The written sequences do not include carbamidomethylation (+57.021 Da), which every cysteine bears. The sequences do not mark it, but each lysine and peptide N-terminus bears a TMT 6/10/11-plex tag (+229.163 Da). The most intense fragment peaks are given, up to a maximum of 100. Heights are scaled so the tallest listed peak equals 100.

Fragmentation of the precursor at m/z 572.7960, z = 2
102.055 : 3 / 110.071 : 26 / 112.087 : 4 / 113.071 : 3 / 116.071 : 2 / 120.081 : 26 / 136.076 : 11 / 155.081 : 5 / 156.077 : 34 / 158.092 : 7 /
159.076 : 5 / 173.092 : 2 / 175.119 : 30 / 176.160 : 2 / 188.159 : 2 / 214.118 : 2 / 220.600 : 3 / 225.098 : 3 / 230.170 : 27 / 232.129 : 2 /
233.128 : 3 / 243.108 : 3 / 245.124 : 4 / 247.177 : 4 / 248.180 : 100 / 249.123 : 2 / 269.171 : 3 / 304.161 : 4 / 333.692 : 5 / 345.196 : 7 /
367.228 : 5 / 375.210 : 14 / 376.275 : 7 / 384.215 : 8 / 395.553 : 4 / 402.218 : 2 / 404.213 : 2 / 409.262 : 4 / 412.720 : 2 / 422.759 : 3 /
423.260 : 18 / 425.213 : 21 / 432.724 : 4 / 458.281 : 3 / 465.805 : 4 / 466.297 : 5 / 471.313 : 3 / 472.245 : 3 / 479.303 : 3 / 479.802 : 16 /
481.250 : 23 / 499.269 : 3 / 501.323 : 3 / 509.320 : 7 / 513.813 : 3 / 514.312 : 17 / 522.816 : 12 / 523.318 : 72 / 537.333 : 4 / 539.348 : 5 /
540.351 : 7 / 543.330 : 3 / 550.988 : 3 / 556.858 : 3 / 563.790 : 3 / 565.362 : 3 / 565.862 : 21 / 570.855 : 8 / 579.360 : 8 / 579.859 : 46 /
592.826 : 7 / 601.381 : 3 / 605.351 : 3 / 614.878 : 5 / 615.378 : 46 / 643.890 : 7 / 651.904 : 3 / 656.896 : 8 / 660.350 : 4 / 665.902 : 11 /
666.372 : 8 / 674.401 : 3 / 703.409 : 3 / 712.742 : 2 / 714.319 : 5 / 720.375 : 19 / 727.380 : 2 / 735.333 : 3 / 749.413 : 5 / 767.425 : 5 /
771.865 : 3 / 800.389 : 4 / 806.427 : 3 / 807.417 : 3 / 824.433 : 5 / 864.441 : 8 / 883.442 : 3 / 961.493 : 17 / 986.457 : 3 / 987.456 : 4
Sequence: DLFDYSR 98%
Monoisotopic mass: 1143.5763 Da | Mass error: +1.0 ppm | Share of listed intensity explained: 19% | Bond coverage: 6 of 6 | Organism: Oceanidesulfovibrio marinus | Measured neutral mass: 1143.577 Da | Order not fixed by the main ion series: none
Ion assignments: [(112.087, "Imm-R-NH3"), (120.081, "Imm-F"), (136.076, "Imm-Y"), (158.092, "y(1)-NH3"), (175.119, "y(1)"), (230.170, "tag ion"), (245.124, "y(2)-NH3"), (345.196, "b(1)"), (425.213, "y(3)"), (458.281, "b(2)"), (563.790, "prec-H2O^2"), (605.351, "b(3)"), (720.375, "b(4)"), (800.389, "y(6)"), (883.442, "b(5)")]

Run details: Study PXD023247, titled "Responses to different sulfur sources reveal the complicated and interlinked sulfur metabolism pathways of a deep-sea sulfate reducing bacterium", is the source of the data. Sample from Oceanidesulfovibrio marinus. The sample: run type: fraction series; strain: CS1; material: cells. The sample was digested using trypsin. Acquired on Q Exactive Plus with HCD.